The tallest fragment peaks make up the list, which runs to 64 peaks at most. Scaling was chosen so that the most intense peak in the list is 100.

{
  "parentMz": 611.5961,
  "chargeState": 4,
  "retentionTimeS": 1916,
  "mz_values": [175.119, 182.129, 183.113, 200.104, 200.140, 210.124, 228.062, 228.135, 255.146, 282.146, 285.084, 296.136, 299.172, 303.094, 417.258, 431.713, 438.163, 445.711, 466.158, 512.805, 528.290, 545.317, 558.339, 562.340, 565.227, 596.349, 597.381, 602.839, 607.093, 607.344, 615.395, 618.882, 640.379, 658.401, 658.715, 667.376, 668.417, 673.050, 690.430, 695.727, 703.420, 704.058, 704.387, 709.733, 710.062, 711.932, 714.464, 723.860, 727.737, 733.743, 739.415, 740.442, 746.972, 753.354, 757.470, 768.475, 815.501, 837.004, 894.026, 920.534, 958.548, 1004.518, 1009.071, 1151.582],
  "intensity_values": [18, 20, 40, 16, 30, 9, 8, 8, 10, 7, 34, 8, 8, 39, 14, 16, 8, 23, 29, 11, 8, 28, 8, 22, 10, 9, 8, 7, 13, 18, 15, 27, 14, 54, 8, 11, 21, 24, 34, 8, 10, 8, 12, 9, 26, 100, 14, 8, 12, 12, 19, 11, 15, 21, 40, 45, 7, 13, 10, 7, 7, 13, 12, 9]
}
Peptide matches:
1. QVAQTENHLSVLVGRK[+43.0058]PSAIPR	0.90
Modified residues: carbamylation on K16 | Elemental formula: C105H179N35O32 | Precursor error: +4.0 ppm | Share of listed intensity explained: 47% | Protein's organism: Candidatus Nitrospira | Neutral mass: 2442.355 Da
Identified fragments: y1+ at 175.119, y6+ at 640.379, y9++ at 512.805, y10++ at 562.340, y11++ at 618.882, y12++ at 668.417, y13++ at 711.932, y14++ at 768.475, y15++ at 837.004, y15+++ at 558.339, y16++ at 894.026, y16+++ at 596.349, y17++ at 958.548, y18++ at 1009.071, y18+++ at 673.050, y20+++ at 739.415, b2+ at 228.135, b3+ at 299.172, y2-NH3+ at 255.146, y13-NH3++ at 703.420, b2-H2O+ at 210.124, b3-NH3+ at 282.146, b7-H2O+ at 753.354, b8-H2O++ at 445.711, a2+ at 200.140, parent-H2O++++ at 607.093, parent-NH3++++ at 607.344, int. AQ at 200.104

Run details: The origin of the sample is Candidatus Nitrospira inopinata. Protease: trypsin. Fragmentation was carried out by HCD, with Q Exactive HF as the instrument.